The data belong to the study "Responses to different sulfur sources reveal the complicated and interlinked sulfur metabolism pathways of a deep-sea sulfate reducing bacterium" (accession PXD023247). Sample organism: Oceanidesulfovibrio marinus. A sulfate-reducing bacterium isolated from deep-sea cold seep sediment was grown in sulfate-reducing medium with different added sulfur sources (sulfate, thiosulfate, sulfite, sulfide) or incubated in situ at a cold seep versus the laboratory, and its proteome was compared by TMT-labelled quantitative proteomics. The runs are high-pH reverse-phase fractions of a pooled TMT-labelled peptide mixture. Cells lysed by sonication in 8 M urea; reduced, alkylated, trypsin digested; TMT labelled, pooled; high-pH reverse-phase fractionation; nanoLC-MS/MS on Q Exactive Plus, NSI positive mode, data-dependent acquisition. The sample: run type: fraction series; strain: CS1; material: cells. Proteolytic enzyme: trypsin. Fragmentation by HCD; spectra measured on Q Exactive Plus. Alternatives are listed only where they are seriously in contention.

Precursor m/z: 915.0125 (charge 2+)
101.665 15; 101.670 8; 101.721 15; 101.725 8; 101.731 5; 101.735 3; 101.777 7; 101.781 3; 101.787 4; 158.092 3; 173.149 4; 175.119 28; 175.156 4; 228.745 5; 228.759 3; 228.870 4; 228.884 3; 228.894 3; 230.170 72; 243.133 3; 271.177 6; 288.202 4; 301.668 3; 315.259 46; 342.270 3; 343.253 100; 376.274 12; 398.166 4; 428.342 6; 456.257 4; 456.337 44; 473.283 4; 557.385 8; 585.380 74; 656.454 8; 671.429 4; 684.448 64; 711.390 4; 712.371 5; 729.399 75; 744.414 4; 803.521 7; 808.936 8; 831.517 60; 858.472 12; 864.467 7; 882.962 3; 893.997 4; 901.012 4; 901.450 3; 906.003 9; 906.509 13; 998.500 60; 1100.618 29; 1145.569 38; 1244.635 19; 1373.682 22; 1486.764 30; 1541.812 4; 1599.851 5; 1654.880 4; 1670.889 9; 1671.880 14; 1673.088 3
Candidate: [+229.1629]-IIEVFPGDQQGQIR
Conf.: confident, 99%
Close rivals: -
Chemical formula: C79[13C]4H134N21[15N]O24 | Backbone bonds with an ion: 10 of 13 | Organism: Oceanidesulfovibrio marinus | Neutral mass: 1828.010 Da
Fragment assignments: y1 (175.12); y2 (288.20); y4 (473.28); y6 (729.40); y8 (901.45); y9 (998.50); y10 (1145.57); y11 (1244.64); y12 (1373.68); y13 (1486.76); b1 (343.25); b2 (456.34); b3 (585.38); b4 (684.45); b5 (831.52); b8 (1100.62); b12 (1541.81); y1-NH3 (158.09); y2-NH3 (271.18); y4-NH3 (456.26); y6-NH3 (712.37); a1 (315.26); a2 (428.34); a3 (557.39); a4 (656.45); a5 (803.52); precursor-H2O 2+ (906.00); internal-IE (243.13); internal-PGDQ (398.17); tag ion (230.17); precursor-H2O 2+ isotope (906.51)